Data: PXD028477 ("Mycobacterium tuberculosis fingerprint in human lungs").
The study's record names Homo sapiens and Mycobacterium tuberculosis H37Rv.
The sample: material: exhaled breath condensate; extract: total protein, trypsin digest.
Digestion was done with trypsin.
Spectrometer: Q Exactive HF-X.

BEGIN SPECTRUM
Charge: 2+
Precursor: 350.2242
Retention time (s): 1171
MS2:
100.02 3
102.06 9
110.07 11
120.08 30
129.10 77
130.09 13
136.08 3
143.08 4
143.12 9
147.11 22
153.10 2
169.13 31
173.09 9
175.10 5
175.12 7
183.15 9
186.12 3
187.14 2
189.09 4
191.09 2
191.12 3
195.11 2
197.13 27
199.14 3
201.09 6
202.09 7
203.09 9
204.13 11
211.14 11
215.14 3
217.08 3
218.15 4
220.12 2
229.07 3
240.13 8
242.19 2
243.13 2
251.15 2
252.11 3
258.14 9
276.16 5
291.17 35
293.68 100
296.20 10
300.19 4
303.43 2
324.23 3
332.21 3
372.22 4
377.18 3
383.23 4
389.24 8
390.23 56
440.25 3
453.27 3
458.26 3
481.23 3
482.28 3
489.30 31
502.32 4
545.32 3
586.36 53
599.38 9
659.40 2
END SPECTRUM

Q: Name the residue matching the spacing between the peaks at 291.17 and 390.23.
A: Gap: 99.06 | Match: valine (V) | Residue mass: 99.07

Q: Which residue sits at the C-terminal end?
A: Lysine (K)

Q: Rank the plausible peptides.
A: IPVVSGK
Conf.: firm

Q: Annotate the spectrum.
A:
293.68: y6^2+
129.10: y1-H2O
390.23: y4
586.36: y6
291.17: y3
489.30: y5
169.13: int(PV-CO)
197.13: int(PV)
147.11: y1
130.09: y1-NH3
211.14: b2
204.13: y2
296.20: int(PVV)
183.15: a2
383.23: int(PVVS)
372.22: y4-H2O
186.12: y2-H2O
440.25: int(PVVSG)
199.14: int(VV)

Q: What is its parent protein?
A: Fibrinogen beta chain (FGB, P02675, Homo sapiens), residues 233 to 239.

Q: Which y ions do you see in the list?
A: y1, y2, y3, y4, y5 and y6.

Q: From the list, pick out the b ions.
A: b2.